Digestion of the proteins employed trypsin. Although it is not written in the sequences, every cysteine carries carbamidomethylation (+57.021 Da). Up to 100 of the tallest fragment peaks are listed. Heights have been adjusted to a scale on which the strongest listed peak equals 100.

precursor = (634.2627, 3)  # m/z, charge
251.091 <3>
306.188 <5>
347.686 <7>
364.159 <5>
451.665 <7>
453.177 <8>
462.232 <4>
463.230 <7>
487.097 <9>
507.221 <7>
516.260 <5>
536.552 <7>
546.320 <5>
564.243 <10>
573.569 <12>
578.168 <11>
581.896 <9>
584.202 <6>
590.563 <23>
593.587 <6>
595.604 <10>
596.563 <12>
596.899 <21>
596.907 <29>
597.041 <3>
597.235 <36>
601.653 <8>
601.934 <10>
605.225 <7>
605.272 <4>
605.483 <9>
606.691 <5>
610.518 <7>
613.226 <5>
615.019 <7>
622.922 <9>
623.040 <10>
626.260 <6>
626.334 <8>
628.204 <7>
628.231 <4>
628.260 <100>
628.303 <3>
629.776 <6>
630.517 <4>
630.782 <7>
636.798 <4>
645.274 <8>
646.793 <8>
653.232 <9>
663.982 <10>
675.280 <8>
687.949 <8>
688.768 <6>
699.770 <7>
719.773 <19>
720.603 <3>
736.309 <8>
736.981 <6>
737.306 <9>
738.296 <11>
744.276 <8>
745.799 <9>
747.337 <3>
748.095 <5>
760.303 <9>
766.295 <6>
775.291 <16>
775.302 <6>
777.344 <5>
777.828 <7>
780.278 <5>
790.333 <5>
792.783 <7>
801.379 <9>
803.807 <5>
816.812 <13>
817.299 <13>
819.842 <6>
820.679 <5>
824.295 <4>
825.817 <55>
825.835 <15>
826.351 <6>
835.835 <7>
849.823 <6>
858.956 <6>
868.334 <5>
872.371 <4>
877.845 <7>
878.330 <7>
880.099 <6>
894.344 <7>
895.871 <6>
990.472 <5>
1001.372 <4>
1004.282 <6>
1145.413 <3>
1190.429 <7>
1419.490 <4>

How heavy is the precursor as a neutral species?
Applying (m/z − 1.00728) × 3 yields 1899.766 Da.

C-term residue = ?
Lysine, K.

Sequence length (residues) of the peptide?
Number of residues: 15.

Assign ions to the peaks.
364.159 [y3+ +CGK], 463.230 [y4+ +V], 738.296 [y6+ +CD], 775.291 [y12++], 825.817 [y13++ +T], 894.344 [y14++ +H], 596.563 [y14+++], 347.686 [b6++], 719.773 [b11++], 877.845 [b14++ +VCG], 766.295 [y12-H2O++], 816.812 [y13-H2O++], 817.299 [y13-NH3++], 760.303 [b12-H2O++], 628.260 [precursor-H2O+++], 596.899 [y14+++ isotope], 597.235 [y14+++ 2nd isotope]

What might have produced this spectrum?
IHTGERPY(ph)ECDVCGK (confidence 0.99)